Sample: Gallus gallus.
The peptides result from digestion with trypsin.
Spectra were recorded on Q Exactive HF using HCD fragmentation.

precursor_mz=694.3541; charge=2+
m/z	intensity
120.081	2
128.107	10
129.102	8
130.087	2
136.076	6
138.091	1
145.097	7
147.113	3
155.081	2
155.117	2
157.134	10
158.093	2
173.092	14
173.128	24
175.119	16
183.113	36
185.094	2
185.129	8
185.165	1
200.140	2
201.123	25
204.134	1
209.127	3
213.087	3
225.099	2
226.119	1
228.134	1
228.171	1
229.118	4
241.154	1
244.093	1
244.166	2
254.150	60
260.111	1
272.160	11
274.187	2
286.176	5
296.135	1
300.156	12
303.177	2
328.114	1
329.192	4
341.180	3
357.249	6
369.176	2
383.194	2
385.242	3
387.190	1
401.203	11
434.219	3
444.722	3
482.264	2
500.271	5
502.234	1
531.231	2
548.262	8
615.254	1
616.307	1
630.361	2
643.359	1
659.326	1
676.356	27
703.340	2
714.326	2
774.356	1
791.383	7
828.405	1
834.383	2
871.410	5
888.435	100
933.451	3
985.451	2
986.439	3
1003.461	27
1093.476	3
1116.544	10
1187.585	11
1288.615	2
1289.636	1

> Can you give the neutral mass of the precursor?
1386.694 Da, calculated as (m/z − 1.00728) × 2.

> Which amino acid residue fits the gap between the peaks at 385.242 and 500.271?
Subtraction gives 115.029, which matches the residue mass of aspartate (D) (115.027).

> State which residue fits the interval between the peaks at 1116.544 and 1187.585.
Between the peaks lies a gap of 71.041, matching alanine (A), for which the residue mass is 71.037.

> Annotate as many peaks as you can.
int TA-28 (145.097), int TA-18 (155.081), int AL-28 (157.134), y1-17 (158.093), int TA (173.092), a2 (173.128), y1 (175.119), b2-18 (183.113), int DP-28 (185.094), int AL (185.129), b2 (201.123), int DP (213.087), int LD (229.118), a3 (244.166), b3-18 (254.150), b3 (272.160), y2 (274.187), int TAL (286.176), int ALD (300.156), int DPD (328.114), int PDK (341.180), a4 (357.249), b4 (385.242), y6-18^2 (387.190), int TALD (401.203), y3 (434.219), y7^2 (444.722), b5-18 (482.264), b5 (500.271), y8^2 (502.234), y4-17 (531.231), y4 (548.262), int PDKNC[+57.0215] (615.254), y5-17 (659.326), y5 (676.356), int PDKNC[+57.0215]V (714.326), y6-17 (774.356), y6 (791.383), y7-17 (871.410), y7 (888.435), y8-18 (985.451), y8-17 (986.439), y8 (1003.461), y9 (1116.544), y10 (1187.585)

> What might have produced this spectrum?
{"VTALDPDKNC[+57.0215]VR": "99%"}

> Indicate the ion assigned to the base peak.
The signal at m/z 888.435 corresponds to y7, namely the last 7 residues (PDKNCVR), charge 1+.